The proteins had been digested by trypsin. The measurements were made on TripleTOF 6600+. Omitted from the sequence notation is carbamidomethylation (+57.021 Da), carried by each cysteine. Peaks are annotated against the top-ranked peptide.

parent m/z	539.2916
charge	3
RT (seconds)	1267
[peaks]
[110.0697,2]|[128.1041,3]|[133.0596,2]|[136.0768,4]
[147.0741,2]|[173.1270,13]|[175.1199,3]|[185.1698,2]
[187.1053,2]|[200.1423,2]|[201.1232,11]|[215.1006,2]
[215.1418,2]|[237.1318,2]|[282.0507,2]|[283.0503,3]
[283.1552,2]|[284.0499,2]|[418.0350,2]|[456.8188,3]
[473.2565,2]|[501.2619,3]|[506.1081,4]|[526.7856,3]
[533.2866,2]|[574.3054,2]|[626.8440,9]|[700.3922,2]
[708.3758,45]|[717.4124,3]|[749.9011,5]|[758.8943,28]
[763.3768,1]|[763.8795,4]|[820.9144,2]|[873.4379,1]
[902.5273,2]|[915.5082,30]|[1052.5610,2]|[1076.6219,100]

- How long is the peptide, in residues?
  Length: 14 residues.

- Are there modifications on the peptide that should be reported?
  Negative.

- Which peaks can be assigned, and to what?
  y1 at 175.1199, y6 at 717.4124, y8 at 915.5082, y9 at 1052.5610, y9++ at 526.7856, y11++ at 626.8440, y12++ at 708.3758, y13++ at 758.8943, b2 at 201.1232, y13-H2O++ at 749.9011, a2 at 173.1270, precursor-H2O+++ at 533.2866, immonium H at 110.0697, immonium Y at 136.0768

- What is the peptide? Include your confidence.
  VTYSLHPTFANPIR, near certain

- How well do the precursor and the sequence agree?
  The calculated value is m/z 539.2912, and the resulting error is +0.7 ppm.

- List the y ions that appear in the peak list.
  y1, y6, y8, y9, y11, y12 and y13.

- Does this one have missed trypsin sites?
  Zero.

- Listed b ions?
  b2.